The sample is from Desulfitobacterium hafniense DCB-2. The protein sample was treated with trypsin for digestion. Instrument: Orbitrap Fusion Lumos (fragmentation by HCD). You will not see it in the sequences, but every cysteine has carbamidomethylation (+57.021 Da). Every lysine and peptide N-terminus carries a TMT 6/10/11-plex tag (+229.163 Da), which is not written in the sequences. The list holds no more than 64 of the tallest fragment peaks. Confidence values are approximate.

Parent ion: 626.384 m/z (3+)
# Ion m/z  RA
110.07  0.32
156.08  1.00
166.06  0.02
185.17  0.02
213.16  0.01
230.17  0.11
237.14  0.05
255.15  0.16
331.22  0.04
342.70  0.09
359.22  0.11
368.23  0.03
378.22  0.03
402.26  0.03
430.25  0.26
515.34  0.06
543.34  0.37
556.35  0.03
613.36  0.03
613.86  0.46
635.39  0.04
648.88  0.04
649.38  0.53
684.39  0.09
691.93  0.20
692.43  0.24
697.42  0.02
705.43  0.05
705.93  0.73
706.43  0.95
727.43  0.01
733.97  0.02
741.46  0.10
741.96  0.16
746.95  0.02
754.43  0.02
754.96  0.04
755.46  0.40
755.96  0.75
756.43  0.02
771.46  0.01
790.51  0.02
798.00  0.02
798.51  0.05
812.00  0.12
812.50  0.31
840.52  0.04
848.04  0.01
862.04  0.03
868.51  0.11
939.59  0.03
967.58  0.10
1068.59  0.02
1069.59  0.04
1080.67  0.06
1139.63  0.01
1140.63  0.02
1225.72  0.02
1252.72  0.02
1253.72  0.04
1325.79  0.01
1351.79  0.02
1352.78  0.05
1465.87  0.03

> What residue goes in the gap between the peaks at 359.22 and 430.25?
Between the peaks lies a gap of 71.03, matching alanine (A), for which the residue mass is 71.04.

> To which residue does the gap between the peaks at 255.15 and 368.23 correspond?
The observed gap, 113.08, agrees with the residue mass of leucine or isoleucine (L/I), 113.08.

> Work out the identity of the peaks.
110.07 Imm-H, 156.08 y1, 185.17 LV-CO internal, 213.16 LV internal, 230.17 tag ion, 237.14 y2-H2O, 255.15 y2, 331.22 a1, 359.22 b1, 368.23 y3, 402.26 a2, 430.25 b2, 515.34 a3, 543.34 b3, 556.35 b6 2+, 613.86 b7 2+, 649.38 b8 2+, 684.39 PNKD internal, 697.42 b9-NH3 2+, 705.93 b9 2+, 706.43 b9 2+ isotope, 746.95 b10-NH3 2+, 754.43 b5, 755.46 b10 2+, 812.00 b11 2+, 868.51 PNKDAL internal

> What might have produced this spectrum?
EAIPNKDALVLVH (almost certain)

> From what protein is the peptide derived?
Rhodanese domain protein (Dhaf_1513, B8FP40), residues 246 to 258.